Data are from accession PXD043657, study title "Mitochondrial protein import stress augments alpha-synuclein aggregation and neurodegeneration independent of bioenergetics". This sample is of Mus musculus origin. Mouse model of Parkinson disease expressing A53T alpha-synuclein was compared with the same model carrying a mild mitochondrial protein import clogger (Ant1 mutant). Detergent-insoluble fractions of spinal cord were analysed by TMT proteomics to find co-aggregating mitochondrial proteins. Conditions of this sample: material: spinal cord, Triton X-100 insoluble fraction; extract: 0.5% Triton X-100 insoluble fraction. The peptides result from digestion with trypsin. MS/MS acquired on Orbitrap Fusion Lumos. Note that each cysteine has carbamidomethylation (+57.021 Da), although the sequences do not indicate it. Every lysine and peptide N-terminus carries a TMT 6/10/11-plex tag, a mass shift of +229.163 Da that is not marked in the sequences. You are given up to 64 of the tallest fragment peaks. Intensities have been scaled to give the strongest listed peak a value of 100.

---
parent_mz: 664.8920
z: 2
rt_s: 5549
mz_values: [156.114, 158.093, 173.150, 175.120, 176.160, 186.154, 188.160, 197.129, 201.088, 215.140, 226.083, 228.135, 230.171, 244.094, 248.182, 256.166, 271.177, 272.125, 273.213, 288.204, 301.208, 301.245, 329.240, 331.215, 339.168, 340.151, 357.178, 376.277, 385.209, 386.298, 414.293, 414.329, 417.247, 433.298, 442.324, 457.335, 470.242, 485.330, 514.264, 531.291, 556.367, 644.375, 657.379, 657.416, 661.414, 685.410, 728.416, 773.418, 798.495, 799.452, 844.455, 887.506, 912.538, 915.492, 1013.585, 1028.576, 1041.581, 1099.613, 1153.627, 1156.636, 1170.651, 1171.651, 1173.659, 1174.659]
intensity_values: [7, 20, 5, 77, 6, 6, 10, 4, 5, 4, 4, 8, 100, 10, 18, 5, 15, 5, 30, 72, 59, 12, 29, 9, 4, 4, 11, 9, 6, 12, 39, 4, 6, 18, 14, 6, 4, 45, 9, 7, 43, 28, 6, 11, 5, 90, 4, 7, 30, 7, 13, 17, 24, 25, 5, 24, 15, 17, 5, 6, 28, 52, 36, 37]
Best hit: ALAAELNQ(deam)LR (confident, 99%)
Precursor error: +2.4 ppm | Explained intensity: 69% | Bonds covered: 9 of 9 | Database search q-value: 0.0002 | Protein match: Glial fibrillary acidic protein (Gfap, P03995) | Protein's organism: Mus musculus | Order taken from the database: none
Peak identities: 175.12 (y1) | 288.20 (y2) | 417.25 (y3) | 531.29 (y4) | 644.38 (y5) | 773.42 (y6) | 844.46 (y7) | 915.49 (y8) | 1028.58 (y9) | 301.21 (b1) | 414.29 (b2) | 485.33 (b3) | 556.37 (b4) | 685.41 (b5) | 798.50 (b6) | 912.54 (b7) | 1041.58 (b8) | 158.09 (y1-NH3) | 271.18 (y2-NH3) | 514.26 (y4-NH3) | 273.21 (a1) | 386.30 (a2) | 457.34 (a3) | 657.42 (a5) | 1013.59 (a8) | 201.09 (AE internal) | 228.14 (LN internal) | 244.09 (NQ(deam) internal) | 256.17 (LAA internal) | 272.13 (AAE internal) | 339.17 (ELN-H2O internal) | 357.18 (ELN internal) | 385.21 (LAAE internal) | 230.17 (whole tag)